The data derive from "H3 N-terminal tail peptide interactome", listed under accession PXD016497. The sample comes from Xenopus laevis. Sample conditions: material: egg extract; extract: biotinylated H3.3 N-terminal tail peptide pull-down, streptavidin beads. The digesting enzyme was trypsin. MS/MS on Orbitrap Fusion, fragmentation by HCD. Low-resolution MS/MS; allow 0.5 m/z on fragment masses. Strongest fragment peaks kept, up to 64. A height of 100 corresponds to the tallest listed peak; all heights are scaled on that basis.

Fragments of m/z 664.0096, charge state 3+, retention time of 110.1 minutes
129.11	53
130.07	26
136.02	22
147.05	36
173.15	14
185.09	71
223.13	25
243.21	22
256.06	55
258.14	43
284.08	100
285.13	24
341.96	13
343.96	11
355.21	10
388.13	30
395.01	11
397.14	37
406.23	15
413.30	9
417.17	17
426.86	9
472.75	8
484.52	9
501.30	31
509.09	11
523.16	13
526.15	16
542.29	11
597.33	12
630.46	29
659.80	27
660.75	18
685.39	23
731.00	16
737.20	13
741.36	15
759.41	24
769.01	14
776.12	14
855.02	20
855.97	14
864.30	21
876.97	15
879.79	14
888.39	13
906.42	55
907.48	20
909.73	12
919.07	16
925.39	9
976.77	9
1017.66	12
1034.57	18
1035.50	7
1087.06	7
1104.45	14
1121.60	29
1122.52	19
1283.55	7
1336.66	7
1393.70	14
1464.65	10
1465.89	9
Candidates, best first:
1) (+42.01)-AAVLEAGSQSQFEELLQK - 99%
Modifications: acetylation on the N-terminus
Theoretical neutral mass: 1989.0055 Da
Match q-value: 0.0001
Observed mass: 1989.007 Da
Order taken from the database: A1-A2, L16-Q17
Assigned peaks:
ion	m/z
y1-H2O	129.11
y1	147.05
b2	185.09
a3	256.06
y2-NH3	258.14
b3	284.08
y3	388.13
b4	397.14
y4	501.30
b5	526.15
b6	597.33
y5	630.46
y11-H2O^2	659.80
b8	741.36
y6	759.41
y7-H2O	888.39
y7	906.42
y7 isotope	907.48
y8	1034.57
y8 isotope	1035.50
y9	1121.60
y9 isotope	1122.52
y11	1336.66
y12	1393.70
y13	1464.65